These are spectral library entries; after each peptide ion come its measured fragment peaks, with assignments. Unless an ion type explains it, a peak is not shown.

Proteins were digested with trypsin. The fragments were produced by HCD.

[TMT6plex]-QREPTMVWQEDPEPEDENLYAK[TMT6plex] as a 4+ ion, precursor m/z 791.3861
Peak: 112.086 / 6 imm R-NH3
Peak: 136.075 / 17 imm Y
Peak: 159.091 / 11 imm W
Peak: 199.107 / 14 int PT
Peak: 227.101 / 22 int EP
Peak: 230.169 / 16 tag ion
Peak: 245.075 / 7 int ED
Peak: 342.128 / 23 int EDP
Peak: 376.273 / 31 y1
Peak: 447.310 / 60 y2
Peak: 471.169 / 10 int EDPE
Peak: 486.757 / 7 b6++
Peak: 536.291 / 17 b7++
Peak: 585.211 / 10 int PEDEN
Peak: 610.372 / 68 y3
Peak: 629.330 / 13 b8++
Peak: 693.359 / 27 b9++
Peak: 723.455 / 12 y4
Peak: 757.879 / 16 b10++
Peak: 806.386 / 6 b11-H2O++
Peak: 806.884 / 9 b11-NH3++
Peak: 815.392 / 100 b11++
Peak: 837.497 / 7 y5
Peak: 928.438 / 31 b13++
Peak: 1043.579 / 11 a7
Peak: 1046.482 / 6 y15++
Peak: 1071.577 / 14 b7
Peak: 1257.654 / 6 b8
Peak: 1260.584 / 10 y19++
Peak: 1629.779 / 12 b11
Confidence in the match: 0.99

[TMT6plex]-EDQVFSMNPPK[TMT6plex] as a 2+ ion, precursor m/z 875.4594
Peak: 120.080 / 10 imm F
Peak: 230.169 / 84 tag ion
Peak: 235.106 / 2 int FS
Peak: 244.092 / 6 int DQ
Peak: 246.089 / 4 int MN
Peak: 331.216 / 20 a1
Peak: 333.121 / 3 int SMN
Peak: 343.159 / 4 int DQV
Peak: 359.211 / 24 b1
Peak: 376.273 / 77 y1
Peak: 473.326 / 56 y2
Peak: 474.237 / 100 b2
Peak: 552.367 / 9 y3-H2O
Peak: 570.377 / 91 y3
Peak: 574.299 / 23 a3
Peak: 602.294 / 91 b3
Peak: 667.391 / 5 y4-NH3
Peak: 673.367 / 32 a4
Peak: 684.418 / 14 y4
Peak: 701.362 / 64 b4
Peak: 815.457 / 2 y5
Peak: 820.435 / 12 a5
Peak: 848.428 / 38 b5
Peak: 866.949 / 3 prec-NH3++
Peak: 902.489 / 5 y6
Peak: 907.465 / 12 a6
Peak: 917.449 / 24 b6-H2O
Peak: 935.460 / 45 b6
Peak: 1038.505 / 6 a7
Peak: 1048.489 / 12 b7-H2O
Peak: 1049.559 / 4 y7
Peak: 1066.499 / 11 b7
Peak: 1152.547 / 8 a8
Peak: 1180.542 / 23 b8
Confidence in the match: 0.99

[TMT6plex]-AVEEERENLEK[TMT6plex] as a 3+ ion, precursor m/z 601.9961
Peak: 112.086 / 9 imm R-NH3
Peak: 230.169 / 100 tag ion
Peak: 301.205 / 8 b1
Peak: 376.273 / 76 y1
Peak: 400.273 / 6 b2
Peak: 487.305 / 7 y2-H2O
Peak: 505.315 / 16 y2
Peak: 529.315 / 11 b3
Peak: 573.815 / 9 y7++
Peak: 618.398 / 7 y3
Peak: 658.357 / 12 b4
Confidence in the match: 0.99